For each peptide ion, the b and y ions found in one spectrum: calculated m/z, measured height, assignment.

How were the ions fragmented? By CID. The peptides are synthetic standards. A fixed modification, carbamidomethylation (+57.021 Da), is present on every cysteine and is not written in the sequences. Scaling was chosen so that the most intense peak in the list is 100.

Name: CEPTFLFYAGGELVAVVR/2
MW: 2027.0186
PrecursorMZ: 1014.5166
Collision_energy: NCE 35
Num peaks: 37
373.256 9 y3
387.133 1 b3
444.293 30 y4
450.269 2 y9++
485.788 2 y10++
488.181 3 b4
543.361 15 y5
567.319 1 y11++
635.249 12 b5
656.445 17 y6
697.396 4 y13++
748.333 25 b6
770.930 19 y14++
785.488 11 y7
821.454 3 y15++
842.509 38 y8
869.980 100 y16++
895.402 36 b7
899.531 95 y9
934.501 4 y17++
970.568 79 y10
1058.465 25 b8
1129.502 40 b9
1133.631 79 y11
1186.524 11 b10
1243.545 8 b11
1280.700 75 y12
1372.588 6 b12
1393.784 39 y13
1485.672 6 b13
1540.852 13 y14
1584.740 15 b14
1641.900 2 y15
1655.777 6 b15
1738.953 9 y16
1754.846 7 b16
1853.914 6 b17

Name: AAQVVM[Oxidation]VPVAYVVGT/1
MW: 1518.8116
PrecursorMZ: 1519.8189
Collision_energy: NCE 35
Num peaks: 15
616.312 4 b6
715.381 27 b7
805.445 41 y8
812.433 2 b8
904.514 6 y9
911.502 11 b9
982.539 24 b10
1051.549 5 y10
1145.602 53 b11
1150.618 4 y11
1244.671 83 b12
1249.686 2 y12
1343.739 100 b13
1377.745 3 y13
1400.761 40 b14

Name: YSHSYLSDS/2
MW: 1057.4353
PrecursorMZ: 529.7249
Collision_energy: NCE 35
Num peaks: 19
221.077 12 y2
251.103 2 b2
308.109 10 y3
319.632 1 b5++
376.174 5 b6++
388.162 4 b3
404.677 1 y7++
419.690 6 b7++
421.193 13 y4
448.193 6 y8++
475.194 7 b4
477.204 100 b8++
584.256 2 y5
638.257 10 b5
671.288 6 y6
751.341 52 b6
808.347 1 y7
838.373 29 b7
953.400 18 b8

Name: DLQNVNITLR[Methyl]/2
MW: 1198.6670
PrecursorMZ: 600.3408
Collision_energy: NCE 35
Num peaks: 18
189.135 4 y1
229.118 4 b2
302.219 9 y2
357.177 7 b3
403.266 39 y3
471.220 11 b4
486.285 60 y8++
516.350 11 y4
542.827 5 y9++
570.288 58 b5
630.393 100 y5
684.331 5 b6
729.462 18 y6
797.415 21 b7
843.505 48 y7
898.463 6 b8
971.563 8 y8
1011.547 6 b9

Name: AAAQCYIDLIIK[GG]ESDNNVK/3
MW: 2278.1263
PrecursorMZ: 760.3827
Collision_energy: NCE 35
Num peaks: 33
246.181 1 y2
342.177 5 b4
360.224 4 y3
474.267 8 y4
502.208 4 b5
524.257 20 y8++
580.799 18 y9++
589.294 9 y5
637.341 7 y10++
665.271 4 b6
676.326 16 y6
693.883 9 y11++
751.396 11 y12++
778.355 4 b7
802.411 2 b13++
805.369 14 y7
807.938 17 y13++
845.927 2 b14++
889.470 34 y14++
893.382 4 b8
903.441 3 b15++
960.462 10 b16++
969.485 100 y15++
1006.466 6 b9
1017.483 2 b17++
1033.515 24 y16++
1047.506 8 y8
1067.018 2 b18++
1069.033 31 y17++
1104.552 1 y18++
1119.550 7 b10
1160.591 4 y9
1232.634 3 b11

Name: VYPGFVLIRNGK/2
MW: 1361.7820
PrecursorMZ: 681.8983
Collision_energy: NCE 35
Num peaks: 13
263.139 1 b2
474.278 4 y4
550.832 100 y10++
564.282 2 b5
587.362 3 y5
632.364 5 y11++
663.350 3 b6
700.446 4 y6
776.434 1 b7
799.515 3 y7
889.518 1 b8
1003.605 2 y9
1100.657 6 y10

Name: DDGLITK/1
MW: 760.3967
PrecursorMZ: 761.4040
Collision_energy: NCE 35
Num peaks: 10
231.061 4 b2
248.160 21 y2
288.083 24 b3
361.245 20 y3
401.167 43 b4
474.329 5 y4
514.251 14 b5
531.350 100 y5
615.298 15 b6
646.377 51 y6

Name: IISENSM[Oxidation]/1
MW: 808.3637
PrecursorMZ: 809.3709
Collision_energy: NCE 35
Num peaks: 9
253.085 5 y2
314.207 3 b3
367.128 24 y3
443.250 6 b4
496.171 12 y4
557.293 22 b5
583.203 100 y5
644.325 44 b6
696.287 5 y6

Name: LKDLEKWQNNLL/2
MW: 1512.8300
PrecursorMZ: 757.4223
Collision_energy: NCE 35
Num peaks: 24
242.186 4 b2
245.186 3 y2
357.213 10 b3
359.229 1 y3
470.297 9 b4
473.272 3 y4
521.290 2 b8++
578.311 7 b9++
599.340 24 b5
601.330 6 y5
635.333 35 b10++
636.833 5 y10++
691.875 100 b11++
700.880 17 y11++
727.435 24 b6
787.410 10 y6
913.514 20 b7
915.505 23 y7
1041.573 22 b8
1044.547 16 y8
1155.616 9 b9
1157.631 11 y9
1269.659 16 b10
1272.658 23 y10

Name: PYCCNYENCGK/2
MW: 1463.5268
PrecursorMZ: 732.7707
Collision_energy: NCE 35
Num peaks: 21
261.123 13 b2
364.165 13 y3
421.154 21 b3
442.682 1 y7++
478.208 26 y4
522.697 1 y8++
581.185 10 b4
602.713 45 y9++
607.250 35 y5
684.244 25 y10++
695.228 7 b5
770.314 21 y6
858.291 10 b6
884.357 27 y7
987.333 16 b7
1044.387 58 y8
1101.376 6 b8
1204.418 100 y9
1261.407 5 b9
1318.429 1 b10
1367.481 10 y10

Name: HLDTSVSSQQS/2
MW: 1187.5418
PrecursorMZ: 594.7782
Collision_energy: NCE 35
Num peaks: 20
234.108 13 y2
251.150 4 b2
327.166 3 b6++
362.167 6 y3
366.177 3 b3
370.682 3 b7++
414.198 6 b8++
449.199 17 y4
467.225 7 b4
478.228 14 b9++
536.231 79 y5
542.257 89 b10++
554.257 11 b5
635.299 18 y6
653.325 100 b6
722.332 7 y7
740.357 32 b7
827.389 15 b8
938.406 1 y9
955.448 34 b9

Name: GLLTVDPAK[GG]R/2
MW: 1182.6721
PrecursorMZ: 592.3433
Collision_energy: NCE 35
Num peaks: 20
171.113 1 b2
175.119 2 y1
284.197 8 b3
350.690 1 y5++
385.245 16 b4
400.225 4 y6++
417.257 3 y2
450.749 19 y7++
484.313 14 b5
488.294 4 y3
507.291 42 y8++
563.833 5 y9++
585.347 67 y4
599.340 2 b6
700.374 100 y5
767.430 1 b8
799.442 40 y6
900.490 36 y7
1009.568 7 b9
1013.574 2 y8

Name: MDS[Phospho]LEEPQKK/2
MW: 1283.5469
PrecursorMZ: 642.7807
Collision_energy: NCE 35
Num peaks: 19
247.075 16 b2
275.208 10 y2
315.184 2 y5++
379.706 2 y6++
414.073 12 b3
436.248 21 y7++
500.319 100 y4
519.747 64 y8++
527.157 13 b4
569.728 6 b9++
577.260 28 y9++
629.362 56 y5
656.200 13 b5
758.404 42 y6
785.242 19 b6
871.488 33 y7
1010.354 7 b8
1038.487 8 y8
1138.449 7 b9

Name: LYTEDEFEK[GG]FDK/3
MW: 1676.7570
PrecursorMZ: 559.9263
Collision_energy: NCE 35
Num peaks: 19
262.140 2 y2
277.155 13 b2
326.177 2 y4++
378.202 1 b3
390.698 3 y5++
409.208 7 y3
464.232 7 y6++
528.753 4 y7++
586.267 4 y8++
622.272 2 b5
650.788 2 y9++
651.346 9 y4
701.312 100 y10++
751.314 2 b6
766.333 2 b11++
780.389 5 y5
782.844 15 y11++
927.457 2 y6
1171.527 2 y8